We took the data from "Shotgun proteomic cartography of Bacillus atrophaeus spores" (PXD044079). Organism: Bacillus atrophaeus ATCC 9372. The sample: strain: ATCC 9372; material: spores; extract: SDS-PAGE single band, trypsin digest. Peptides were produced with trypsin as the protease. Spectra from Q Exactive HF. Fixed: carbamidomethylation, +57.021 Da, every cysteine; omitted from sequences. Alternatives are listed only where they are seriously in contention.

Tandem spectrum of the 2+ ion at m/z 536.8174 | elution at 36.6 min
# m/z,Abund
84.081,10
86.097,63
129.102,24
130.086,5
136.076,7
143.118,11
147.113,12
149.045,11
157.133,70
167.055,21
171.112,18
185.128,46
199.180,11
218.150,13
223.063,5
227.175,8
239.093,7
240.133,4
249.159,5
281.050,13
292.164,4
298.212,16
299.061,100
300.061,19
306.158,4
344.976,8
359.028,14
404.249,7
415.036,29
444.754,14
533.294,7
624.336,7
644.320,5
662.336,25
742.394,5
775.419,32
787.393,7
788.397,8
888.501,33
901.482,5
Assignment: AILLEEKEK [confident, 99%]
Molecular formula: C48H85N11O16
Monoisotopic mass: 1071.6176 Da
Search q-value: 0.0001
Protein: Phosphoenolpyruvate-protein phosphotransferase (BATR1942_04720, A0ABM5LVL8)
Observed mass: 1071.620 Da
Order not shown by the fragments: A1-I2, K7-E8
Ion assignments: 84.081 (immonium K-NH3), 86.097 (immonium L/I), 129.102 (y1-H2O), 130.086 (y1-NH3), 147.113 (y1), 157.133 (a2), 185.128 (b2), 199.180 (internal IL-CO), 227.175 (internal IL), 298.212 (b3), 404.249 (y3), 444.754 (y7^2+), 533.294 (y4), 644.320 (y5-H2O), 662.336 (y5), 775.419 (y6), 888.501 (y7)